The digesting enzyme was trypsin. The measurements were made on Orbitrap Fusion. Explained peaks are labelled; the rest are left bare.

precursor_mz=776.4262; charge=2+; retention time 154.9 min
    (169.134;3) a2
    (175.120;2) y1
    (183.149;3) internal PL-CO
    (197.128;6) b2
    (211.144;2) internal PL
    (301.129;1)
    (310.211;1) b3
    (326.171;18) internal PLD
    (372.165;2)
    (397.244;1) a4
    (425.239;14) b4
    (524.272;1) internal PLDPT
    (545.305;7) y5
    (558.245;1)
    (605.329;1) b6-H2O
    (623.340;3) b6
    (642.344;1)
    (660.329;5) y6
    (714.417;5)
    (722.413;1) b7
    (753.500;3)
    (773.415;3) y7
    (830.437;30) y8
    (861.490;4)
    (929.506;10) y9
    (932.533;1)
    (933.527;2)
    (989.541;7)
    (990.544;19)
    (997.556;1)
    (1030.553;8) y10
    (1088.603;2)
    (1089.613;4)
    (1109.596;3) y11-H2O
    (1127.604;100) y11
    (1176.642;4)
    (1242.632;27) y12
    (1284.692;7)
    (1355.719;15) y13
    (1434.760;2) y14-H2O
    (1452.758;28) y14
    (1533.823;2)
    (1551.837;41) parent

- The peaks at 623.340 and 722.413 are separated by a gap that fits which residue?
  The gap amounts to 99.073; the matching residue is valine (V) at residue mass 99.068.

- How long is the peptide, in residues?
  It contains 15 residues.

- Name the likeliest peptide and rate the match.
  VPLDPTVGIDAEVAR
Probability correct: 0.99